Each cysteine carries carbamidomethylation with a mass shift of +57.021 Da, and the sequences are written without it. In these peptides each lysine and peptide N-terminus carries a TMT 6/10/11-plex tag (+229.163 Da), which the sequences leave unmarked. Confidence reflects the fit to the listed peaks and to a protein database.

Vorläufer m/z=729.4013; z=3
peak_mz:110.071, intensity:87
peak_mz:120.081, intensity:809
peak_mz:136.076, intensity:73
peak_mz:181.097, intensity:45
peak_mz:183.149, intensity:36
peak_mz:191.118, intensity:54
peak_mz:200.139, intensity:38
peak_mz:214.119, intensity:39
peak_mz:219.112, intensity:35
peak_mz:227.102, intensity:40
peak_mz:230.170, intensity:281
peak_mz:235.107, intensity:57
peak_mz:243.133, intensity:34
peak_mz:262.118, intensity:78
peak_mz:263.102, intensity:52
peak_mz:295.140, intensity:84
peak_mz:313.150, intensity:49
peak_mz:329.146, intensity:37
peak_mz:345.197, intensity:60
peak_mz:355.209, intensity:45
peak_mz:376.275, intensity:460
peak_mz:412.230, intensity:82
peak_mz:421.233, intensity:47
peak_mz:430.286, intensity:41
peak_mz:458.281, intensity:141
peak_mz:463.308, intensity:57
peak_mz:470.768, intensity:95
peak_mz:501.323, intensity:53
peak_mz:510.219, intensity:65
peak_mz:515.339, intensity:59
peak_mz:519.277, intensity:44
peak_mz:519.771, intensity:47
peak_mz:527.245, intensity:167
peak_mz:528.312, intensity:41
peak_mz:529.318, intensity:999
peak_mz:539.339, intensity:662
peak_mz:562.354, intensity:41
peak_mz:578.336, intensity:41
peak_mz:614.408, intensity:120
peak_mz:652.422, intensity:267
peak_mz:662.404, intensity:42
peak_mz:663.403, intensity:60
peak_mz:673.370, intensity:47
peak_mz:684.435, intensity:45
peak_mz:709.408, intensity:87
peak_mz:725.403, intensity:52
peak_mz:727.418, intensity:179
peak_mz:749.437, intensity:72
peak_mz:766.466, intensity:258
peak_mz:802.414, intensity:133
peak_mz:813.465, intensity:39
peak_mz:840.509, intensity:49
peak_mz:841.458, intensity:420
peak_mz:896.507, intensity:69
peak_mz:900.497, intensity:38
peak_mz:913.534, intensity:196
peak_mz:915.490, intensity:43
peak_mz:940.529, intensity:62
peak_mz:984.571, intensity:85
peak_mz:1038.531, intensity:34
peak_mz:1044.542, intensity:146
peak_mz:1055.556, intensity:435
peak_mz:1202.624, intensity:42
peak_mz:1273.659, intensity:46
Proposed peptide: DLAPTNVDFAFNLYK
ID confidence: near certain
Also possible: nothing close
Molecular formula: C97[13C]8H158N20[15N]2O28
Matched intensity: 80%
Source protein: Corticosteroid-binding globulin (Serpina6, Q06770)
Species: Mus musculus
Neutral mass: 2185.182 Da
Residues whose order the peaks leave open: P4-T5
Explained peaks:
120.081: immonium F
136.076: immonium Y
191.118: int FA-CO
214.119: int NV
219.112: int FA
230.170: cleaved tag
235.107: int DF-CO
262.118: int FN
263.102: int DF
295.140: int PTN-H2O
313.150: int PTN
329.146: int NVD
345.197: b1
376.275: y1
430.286: a2
458.281: b2
501.323: a3
527.245: int PTNVD
529.318: b3
539.339: y2
652.422: y3
673.370: y9 2+
709.408: b5-H2O
727.418: b5
749.437: y4-NH3
766.466: y4
813.465: a6
841.458: b6
896.507: y5-NH3
913.534: y5
940.529: b7
984.571: y6
1038.531: b8-NH3
1055.556: b8
1202.624: b9
1273.659: b10

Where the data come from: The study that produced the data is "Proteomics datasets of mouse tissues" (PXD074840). Organism of origin: Mus musculus. Experimental condition: strain: C57BL/6N; sex: male and female mixed in TMT set. The peptides come from proteins digested with trypsin. Measured on Orbitrap Exploris 240 (HCD).